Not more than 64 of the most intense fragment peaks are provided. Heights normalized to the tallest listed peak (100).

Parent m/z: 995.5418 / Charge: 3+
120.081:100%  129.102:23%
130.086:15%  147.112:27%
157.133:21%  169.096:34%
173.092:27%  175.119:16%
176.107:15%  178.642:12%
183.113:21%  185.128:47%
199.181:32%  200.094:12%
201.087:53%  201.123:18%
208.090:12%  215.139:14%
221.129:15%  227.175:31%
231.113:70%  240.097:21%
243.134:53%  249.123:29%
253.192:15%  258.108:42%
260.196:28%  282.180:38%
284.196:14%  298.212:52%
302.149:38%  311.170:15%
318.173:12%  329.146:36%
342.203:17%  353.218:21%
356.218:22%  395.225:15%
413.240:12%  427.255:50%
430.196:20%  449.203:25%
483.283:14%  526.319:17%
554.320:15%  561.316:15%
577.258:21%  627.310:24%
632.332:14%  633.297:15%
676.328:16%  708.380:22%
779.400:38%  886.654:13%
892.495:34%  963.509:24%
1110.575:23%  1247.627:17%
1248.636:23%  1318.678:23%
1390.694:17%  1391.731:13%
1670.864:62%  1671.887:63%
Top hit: FTAEQVLALLEVPALAAHFAIFENELK
Reliability: confident, 99%
Runners-up: n/a
Formula: C141H218N32O39
Monoisotopic mass: 2983.6059 Da
Matched intensity: 54%
Bond coverage: 14 of 26
Protein match: RecBCD enzyme subunit RecC (recC, B4F2F9)
Position in protein: 467-493
Protein's organism: Proteus mirabilis
Residues the ladder does not order: F1-T2, A3-E4, L7-V12, P13-A16, E23-E25
Marked peaks: 147.112 = y1 | 260.196 = y2 | 632.332 = y5 | 779.400 = y6 | 892.495 = y7 | 963.509 = y8 | 1110.575 = y9 | 1247.627 = y10 | 1318.678 = y11 | 1670.864 = y15 | 249.123 = b2 | 449.203 = b4 | 577.258 = b5 | 676.328 = b6 | 129.102 = y1-H2O | 130.086 = y1-NH3 | 231.113 = b2-H2O | 302.149 = b3-H2O | 221.129 = a2 | 282.180 = int(PAL) | 284.196 = int(VLA) | 298.212 = int(LAL) | 329.146 = int(AEQ) | 342.203 = int(LEV) | 353.218 = int(PALA) | 356.218 = int(LLE) | 427.255 = int(ALLE) | 561.316 = int(PALAAH) | 120.081 = F immonium | 1248.636 = y10 isotope

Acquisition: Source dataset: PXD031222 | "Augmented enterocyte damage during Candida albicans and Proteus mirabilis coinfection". Species in the dataset: Candida albicans and Proteus mirabilis HI4320. Conditions of this sample: strain: HI4320; medium: KBM cell culture medium; treatment: none (unconditioned medium); time: 5 h. The protease used was trypsin. Acquisition instrument: Q Exactive HF.